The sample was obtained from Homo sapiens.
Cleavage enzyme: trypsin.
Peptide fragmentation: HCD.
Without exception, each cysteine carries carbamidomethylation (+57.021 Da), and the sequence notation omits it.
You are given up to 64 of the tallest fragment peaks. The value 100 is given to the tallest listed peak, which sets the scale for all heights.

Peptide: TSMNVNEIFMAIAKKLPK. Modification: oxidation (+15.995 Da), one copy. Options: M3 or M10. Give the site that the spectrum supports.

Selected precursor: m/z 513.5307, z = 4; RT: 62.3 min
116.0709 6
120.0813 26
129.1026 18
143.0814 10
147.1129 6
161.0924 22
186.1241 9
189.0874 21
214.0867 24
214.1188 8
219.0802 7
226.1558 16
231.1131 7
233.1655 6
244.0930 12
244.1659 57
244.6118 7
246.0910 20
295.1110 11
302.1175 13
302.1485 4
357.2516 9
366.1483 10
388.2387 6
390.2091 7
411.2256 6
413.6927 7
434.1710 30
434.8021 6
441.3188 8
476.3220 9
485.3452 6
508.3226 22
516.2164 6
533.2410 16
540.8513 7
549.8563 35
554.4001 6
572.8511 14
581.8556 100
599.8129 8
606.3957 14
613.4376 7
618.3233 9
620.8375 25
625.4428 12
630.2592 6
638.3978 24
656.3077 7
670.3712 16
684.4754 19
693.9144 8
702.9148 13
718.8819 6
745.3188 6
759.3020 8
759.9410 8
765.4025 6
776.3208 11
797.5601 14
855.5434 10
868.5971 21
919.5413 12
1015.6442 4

The evidence from b4 at 434.1710, y10++ at 581.8556 and y11++ at 638.3978 fits M10 and not M3. Site assignment: M10 (TSMNVNEIFM[Oxidation]AIAKKLPK).

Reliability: firm, 99%
What each peak is: y1 (147.11); y2 (244.17); y3 (357.25); y4 (485.35); y5 (613.44); y6 (684.48); y7 (797.56); y8 (868.60); y8++ (434.80); y9 (1015.64); y9++ (508.32); y10++ (581.86); y10+++ (388.24); y11++ (638.40); y12++ (702.91); y13++ (759.94); b2 (189.09); b4 (434.17); b5 (533.24); b7 (776.32); y1-H2O (129.10); y2-H2O (226.16); y9-CH4SO++ (476.32); y10-CH4SO++ (549.86); y11-CH4SO++ (606.40); y12-H2O++ (693.91); b3-H2O (302.12); b5-NH3 (516.22); b6-NH3 (630.26); b7-NH3 (759.30); a2 (161.09); internal NV-CO (186.12); internal NV (214.12); internal SM (219.08); internal NE (244.09); internal MN (246.09); internal FM[Oxidation] (295.11); internal FM[Oxidation]A (366.15); internal IAKK (441.32); F immonium (120.08)